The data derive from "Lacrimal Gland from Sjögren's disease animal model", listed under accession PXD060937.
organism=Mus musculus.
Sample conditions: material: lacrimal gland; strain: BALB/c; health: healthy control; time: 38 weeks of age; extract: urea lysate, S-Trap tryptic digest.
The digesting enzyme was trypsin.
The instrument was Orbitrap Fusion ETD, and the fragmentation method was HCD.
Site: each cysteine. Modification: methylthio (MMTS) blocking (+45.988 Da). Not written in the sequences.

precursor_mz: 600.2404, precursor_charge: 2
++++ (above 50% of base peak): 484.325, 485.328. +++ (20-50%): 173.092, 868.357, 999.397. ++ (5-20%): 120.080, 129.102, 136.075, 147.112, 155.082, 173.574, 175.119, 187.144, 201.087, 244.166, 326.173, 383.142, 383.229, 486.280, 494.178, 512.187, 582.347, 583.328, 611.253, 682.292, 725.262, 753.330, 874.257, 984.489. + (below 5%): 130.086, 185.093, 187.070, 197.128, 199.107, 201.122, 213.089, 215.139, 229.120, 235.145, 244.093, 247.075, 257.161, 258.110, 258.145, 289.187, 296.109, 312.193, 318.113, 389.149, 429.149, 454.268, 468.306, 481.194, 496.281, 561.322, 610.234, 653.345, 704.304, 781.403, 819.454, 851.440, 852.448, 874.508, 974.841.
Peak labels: 147.112 y(1)+; 296.109 y(2)+; 383.142 y(3)+; 512.187 y(4)+; 611.253 y(5)+; 682.292 y(6)+; 753.330 y(7)+; 868.357 y(8)+; 999.397 y(9)+; 201.087 b(2)+; 129.102 y(1)-H2O+; 130.086 y(1)-NH3+; 494.178 y(4)-H2O+; 429.149 b(4)-H2O+; 173.092 a(2)+; 258.110 int. DAA; 318.113 int. MDA; 389.149 int. MDAA
First choice: AEMDAAVESCK
Confidence in the match: 99%
Formula: C46H78N12O19S3
Matched intensity: 34%
Cleavages seen: 9 of 10
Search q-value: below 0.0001
Source protein: Methylmalonate-semialdehyde/malonate-semialdehyde dehydrogenase [acylating], mitochondrial (Aldh6a1, Q9EQ20)
Taxon: Mus musculus
Observed mass: 1198.466 Da
Order taken from the database: A1-E2